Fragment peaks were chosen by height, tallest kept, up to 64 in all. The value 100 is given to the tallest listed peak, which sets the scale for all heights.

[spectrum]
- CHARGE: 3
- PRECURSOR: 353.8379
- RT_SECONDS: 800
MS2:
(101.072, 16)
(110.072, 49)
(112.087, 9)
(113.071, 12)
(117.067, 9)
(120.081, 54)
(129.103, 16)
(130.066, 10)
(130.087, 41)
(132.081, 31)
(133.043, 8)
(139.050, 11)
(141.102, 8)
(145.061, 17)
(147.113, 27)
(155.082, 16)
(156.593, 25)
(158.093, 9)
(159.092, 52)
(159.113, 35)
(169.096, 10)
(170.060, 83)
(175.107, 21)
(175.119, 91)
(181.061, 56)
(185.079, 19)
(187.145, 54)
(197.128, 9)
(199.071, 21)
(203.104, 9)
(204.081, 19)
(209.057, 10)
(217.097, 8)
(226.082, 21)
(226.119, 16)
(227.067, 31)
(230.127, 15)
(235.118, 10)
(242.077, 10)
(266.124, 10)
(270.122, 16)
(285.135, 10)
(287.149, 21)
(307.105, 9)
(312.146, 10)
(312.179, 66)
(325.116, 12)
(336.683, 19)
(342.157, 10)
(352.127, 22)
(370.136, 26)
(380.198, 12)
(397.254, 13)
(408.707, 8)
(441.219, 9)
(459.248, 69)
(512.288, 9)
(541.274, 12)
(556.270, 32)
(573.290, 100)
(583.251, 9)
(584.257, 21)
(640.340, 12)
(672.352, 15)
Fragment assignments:
* 101.07 = a1
* 110.07 = immonium H
* 112.09 = immonium R-17
* 117.07 = internal GS-28
* 120.08 = immonium F
* 145.06 = internal GS
* 156.59 = y2^2
* 158.09 = y1-17
* 175.12 = y1
* 226.08 = b2-18
* 227.07 = b2-17
* 230.13 = y3^2
* 285.14 = internal FH
* 287.15 = y4^2
* 312.18 = y2
* 336.68 = y5^2
* 370.14 = b4-18
* 380.20 = y6^2
* 408.71 = y7^2
* 459.25 = y3
* 556.27 = y4-17
* 573.29 = y4
* 583.25 = b6-18
* 672.35 = y5
Suggested sequence: QDGSVNFHR, probability 0.99
Mods: none; Elemental formula: C44H66N16O15; Calculated monoisotopic mass: 1058.4894 Da; Precursor error: +2.4 ppm; Matched intensity: 48%; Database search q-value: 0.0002; Precursor neutral mass: 1058.492 Da

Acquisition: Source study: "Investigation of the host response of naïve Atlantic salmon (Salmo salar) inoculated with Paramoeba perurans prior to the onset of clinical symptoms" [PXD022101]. Species of origin: Salmo salar. Conditions of this sample: material: blood serum. The protease here was trypsin. Mass spectrometer: Q Exactive. Fragmentation method: HCD.